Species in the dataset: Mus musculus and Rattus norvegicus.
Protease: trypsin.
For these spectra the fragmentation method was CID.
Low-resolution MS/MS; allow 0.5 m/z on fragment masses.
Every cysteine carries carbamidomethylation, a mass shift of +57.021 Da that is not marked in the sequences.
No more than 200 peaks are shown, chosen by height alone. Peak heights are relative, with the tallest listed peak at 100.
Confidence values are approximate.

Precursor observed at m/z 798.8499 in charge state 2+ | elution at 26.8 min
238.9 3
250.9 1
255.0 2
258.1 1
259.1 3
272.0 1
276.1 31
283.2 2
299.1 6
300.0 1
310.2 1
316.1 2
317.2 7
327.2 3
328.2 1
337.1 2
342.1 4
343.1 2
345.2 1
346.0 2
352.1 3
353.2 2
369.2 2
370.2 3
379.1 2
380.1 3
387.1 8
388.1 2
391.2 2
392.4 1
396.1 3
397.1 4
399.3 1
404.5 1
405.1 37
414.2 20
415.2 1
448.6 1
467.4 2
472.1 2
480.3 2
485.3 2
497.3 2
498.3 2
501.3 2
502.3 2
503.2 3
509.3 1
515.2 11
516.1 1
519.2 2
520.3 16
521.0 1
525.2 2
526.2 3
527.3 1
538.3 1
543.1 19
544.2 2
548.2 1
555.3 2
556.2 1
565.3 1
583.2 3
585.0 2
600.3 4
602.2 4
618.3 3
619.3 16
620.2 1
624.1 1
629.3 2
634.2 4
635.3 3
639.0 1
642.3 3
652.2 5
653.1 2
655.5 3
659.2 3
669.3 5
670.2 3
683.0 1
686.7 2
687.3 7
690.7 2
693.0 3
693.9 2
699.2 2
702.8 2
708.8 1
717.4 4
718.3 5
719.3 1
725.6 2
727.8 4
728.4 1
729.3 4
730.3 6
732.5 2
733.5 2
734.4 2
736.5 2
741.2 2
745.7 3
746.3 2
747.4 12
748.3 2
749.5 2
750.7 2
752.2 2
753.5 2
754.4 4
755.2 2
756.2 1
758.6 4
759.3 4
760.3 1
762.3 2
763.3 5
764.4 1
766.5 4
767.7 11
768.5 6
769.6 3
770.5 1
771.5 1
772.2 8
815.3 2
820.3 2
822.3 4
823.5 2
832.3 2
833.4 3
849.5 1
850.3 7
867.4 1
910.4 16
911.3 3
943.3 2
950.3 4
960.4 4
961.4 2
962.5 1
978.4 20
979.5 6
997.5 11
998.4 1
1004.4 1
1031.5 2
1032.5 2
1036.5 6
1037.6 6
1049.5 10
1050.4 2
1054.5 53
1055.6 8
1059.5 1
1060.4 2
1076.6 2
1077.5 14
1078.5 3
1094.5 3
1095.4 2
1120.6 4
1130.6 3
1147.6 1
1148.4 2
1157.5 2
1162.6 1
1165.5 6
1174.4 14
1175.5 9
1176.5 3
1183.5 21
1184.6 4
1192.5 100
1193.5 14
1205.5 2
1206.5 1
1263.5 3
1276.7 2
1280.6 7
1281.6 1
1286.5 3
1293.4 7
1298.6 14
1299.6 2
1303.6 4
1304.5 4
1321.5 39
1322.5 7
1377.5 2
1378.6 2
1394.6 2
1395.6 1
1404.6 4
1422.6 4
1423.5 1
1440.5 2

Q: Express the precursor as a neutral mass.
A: Using (m/z − 1.00728) × 2, the mass is 1595.685 Da.

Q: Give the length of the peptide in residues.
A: A total of 13 residues.

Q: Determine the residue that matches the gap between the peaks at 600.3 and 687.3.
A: Between the peaks lies a gap of 87.0, matching serine (S), for which the residue mass is 87.0.

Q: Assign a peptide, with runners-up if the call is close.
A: (+27.99)-NRDEGSYQVDETR (confidence 90%)

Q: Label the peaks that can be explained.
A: y(2) (276.1) | y(3) (405.1) | y(4) (520.3) | y(5) (619.3) | y(6) (747.4) | y(7) (910.4) | y(8) (997.5) | y(9) (1054.5) | y(10) (1183.5) | y(11) (1298.6) | b(2) (299.1) | b(3) (414.2) | b(4) (543.1) | b(5) (600.3) | b(6) (687.3) | b(7) (850.3) | b(8) (978.4) | b(9) (1077.5) | b(10) (1192.5) | b(11) (1321.5) | b(12) (1422.6) | y(3)-H2O (387.1) | y(4)-NH3 (503.2) | y(5)-NH3 (602.2) | y(6)-H2O (729.3) | y(6)-NH3 (730.3) | y(9)-H2O (1036.5) | y(10)-H2O (1165.5) | y(11)-H2O (1280.6) | b(3)-H2O (396.1) | b(3)-NH3 (397.1) | b(4)-H2O (525.2) | b(4)-NH3 (526.2) | b(5)-NH3 (583.2) | b(6)-H2O (669.3) | b(7)-H2O (832.3) | b(7)-NH3 (833.4) | b(8)-H2O (960.4) | b(9)-NH3 (1060.4) | b(10)-H2O (1174.4) | b(11)-H2O (1303.6) | b(11)-NH3 (1304.5) | b(12)-H2O (1404.6) | a(4) (515.2) | a(9) (1049.5) | b(3)+i (415.2) | b(4)+i (544.2) | y(5)+i (620.2) | y(6)+i (748.3) | y(7)+i (911.3) | y(8)+i (998.4) | y(9)+i (1055.6) | b(9)+i (1078.5) | y(10)+i (1184.6) | b(10)+i (1193.5) | y(11)-H2O+i (1281.6) | y(11)+i (1299.6) | b(11)+i (1322.5) | b(12)+i (1423.5)

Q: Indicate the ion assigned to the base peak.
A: Peak m/z 1192.5 -> b(10): the first 10 residues (NRDEGSYQVD), charge 1+.

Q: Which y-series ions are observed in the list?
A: y2, y3, y4, y5, y6, y7, y8, y9, y10 and y11.

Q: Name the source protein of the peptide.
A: Neurexin-3 (Nrxn3, Q6P9K9, Mus musculus), residues 1522 to 1534; it is shared, with other genes numbering 3.